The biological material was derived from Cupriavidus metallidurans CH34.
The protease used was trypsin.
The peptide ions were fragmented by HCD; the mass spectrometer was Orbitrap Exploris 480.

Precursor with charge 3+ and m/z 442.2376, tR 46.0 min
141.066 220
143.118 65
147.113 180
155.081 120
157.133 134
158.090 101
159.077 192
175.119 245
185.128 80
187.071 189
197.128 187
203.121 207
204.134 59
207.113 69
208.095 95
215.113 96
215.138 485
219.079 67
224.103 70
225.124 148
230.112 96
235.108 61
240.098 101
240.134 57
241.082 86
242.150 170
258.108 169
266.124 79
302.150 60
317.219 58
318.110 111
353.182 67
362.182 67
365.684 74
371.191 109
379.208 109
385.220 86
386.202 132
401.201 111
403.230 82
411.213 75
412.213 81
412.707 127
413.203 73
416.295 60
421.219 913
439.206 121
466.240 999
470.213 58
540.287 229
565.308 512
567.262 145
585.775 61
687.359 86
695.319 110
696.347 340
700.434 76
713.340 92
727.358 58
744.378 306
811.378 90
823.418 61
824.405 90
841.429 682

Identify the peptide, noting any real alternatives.
LQELPGFHQQK
Reliability: confident, 99%

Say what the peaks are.
147.113 y_1, 225.124 b_2-NH3, 242.150 b_2, 302.150 int PGF, 353.182 b_3-H2O, 371.191 b_3, 385.220 y_3-H2O, 386.202 y_3-NH3, 403.230 y_3, 412.707 y_7-NH3²⁺, 421.219 y_7²⁺, 439.206 int PGFH, 470.213 int GFHQ, 540.287 y_4, 687.359 y_5, 727.358 y_6-NH3, 744.378 y_6, 824.405 y_7-NH3, 841.429 y_7
Probable second peptide in the scan: ADMVSFGR [z=2] - 175.119 y_1, 187.071 b_2, 318.110 b_3, 379.208 y_3, 466.240 y_4, 565.308 y_5, 696.347 y_6, 811.378 y_7